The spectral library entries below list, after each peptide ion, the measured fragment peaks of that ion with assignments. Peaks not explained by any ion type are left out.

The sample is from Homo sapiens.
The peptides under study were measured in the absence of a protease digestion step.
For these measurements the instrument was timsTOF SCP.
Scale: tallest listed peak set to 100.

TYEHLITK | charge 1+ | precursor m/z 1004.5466
249.1010 1 internal EH-H2O
251.1530 1 internal HL
267.1110 2 internal EH
361.2490 6 y3
362.2460 1 y3 iso1
364.2400 3 internal HLI
380.1940 3 internal EHL
394.1610 2 b3
474.3330 15 y4
493.2790 2 internal EHLI
503.2260 18 a4
513.2140 2 b4-H2O
531.2210 53 b4
543.2590 3 internal YEHL
593.3800 2 y5-H2O
611.3900 16 y5
616.3140 38 a5
644.3050 100 b5
722.4330 4 y6-H2O
729.3890 4 a6
740.4290 10 y6
757.3920 78 b6
830.4530 1 a7
840.4270 11 b7-H2O
858.4430 24 b7
986.5350 11 parent-H2O
ID confidence: 99%

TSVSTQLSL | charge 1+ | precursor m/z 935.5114
299.1410 23 internal STQ-H2O
300.1400 7 internal STQ-H2O iso1
317.1480 17 internal STQ
347.1970 10 a4
357.1820 23 b4-H2O
375.1880 22 b4
430.2330 37 internal STQL
442.2720 12 y4-H2O
458.2260 20 b5-H2O
460.2800 18 y4
476.2350 23 b5
561.3320 38 y5
586.2850 84 b6-H2O
604.2960 80 b6
631.3270 7 y6-NH3
648.3610 19 y6
689.3860 61 a7
699.3670 100 b7-H2O
717.3810 82 b7
786.4060 45 b8-H2O
804.4110 6 b8
917.4880 31 parent-H2O
ID confidence: 99%